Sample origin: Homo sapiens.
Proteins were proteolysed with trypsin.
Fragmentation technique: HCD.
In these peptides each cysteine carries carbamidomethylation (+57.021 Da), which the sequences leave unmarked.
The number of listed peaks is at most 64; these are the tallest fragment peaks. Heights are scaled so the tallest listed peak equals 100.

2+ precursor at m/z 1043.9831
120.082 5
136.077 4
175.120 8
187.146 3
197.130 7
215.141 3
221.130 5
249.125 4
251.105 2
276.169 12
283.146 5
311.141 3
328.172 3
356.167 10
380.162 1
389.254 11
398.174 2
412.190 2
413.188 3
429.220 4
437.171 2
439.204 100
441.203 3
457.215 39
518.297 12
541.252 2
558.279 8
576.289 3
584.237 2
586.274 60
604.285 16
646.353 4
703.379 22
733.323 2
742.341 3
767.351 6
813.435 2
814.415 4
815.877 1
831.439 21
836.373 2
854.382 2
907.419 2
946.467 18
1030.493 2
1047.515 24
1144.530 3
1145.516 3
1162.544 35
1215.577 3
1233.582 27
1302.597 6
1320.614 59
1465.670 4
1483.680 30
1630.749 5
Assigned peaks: 175.120: y1 +R, 276.169: y2 +T, 389.254: y3 +L, 518.297: y4 +E, 646.353: y5 +Q, 703.379: y6 +G, 831.439: y7 +Q, 946.467: y8 +D, 1047.515: y9 +T, 1162.544: y10 +D, 1233.582: y11 +A, 1320.614: y12 +S, 1483.680: y13 +Y, 742.341: y13++, 1630.749: y14 +F, 815.877: y14++, 356.167: b3 +[-17.0265]-QML, 457.215: b4 +T, 604.285: b5 +F, 767.351: b6 +Y, 854.382: b7 +S, 813.435: y7-H2O, 814.415: y7-NH3, 1030.493: y9-NH3, 1144.530: y10-H2O, 1145.516: y10-NH3, 1215.577: y11-H2O, 1302.597: y12-H2O, 1465.670: y13-H2O, 439.204: b4-H2O, 586.274: b5-H2O, 836.373: b7-H2O, 328.172: a3, 429.220: a4, 576.289: a5, 187.146: int(LT-CO), 197.130: int(LT-H2O), 215.141: int(LT), 221.130: int(TF-CO), 249.125: int(TF), 251.105: int(YS), 283.146: int(FY-CO), 311.141: int(FY), 380.162: int(FYS-H2O), 398.174: int(FYS), 412.190: int(TFY), 437.171: int(YSAD), 120.082: Imm-F, 136.077: Imm-Y
Candidate sequences:
1) [-17.0265]-QMLTFYSADTDQGQELTR - secure
Mods: cyclisation to pyroglutamate on the N-terminus; Elemental formula: C89H135N23O33S; Mass error: +9.7 ppm; Intensity explained: 97%; Source protein: Uroplakin-1a (UPK1A, O00322); Residues the ladder does not order: Q1-L3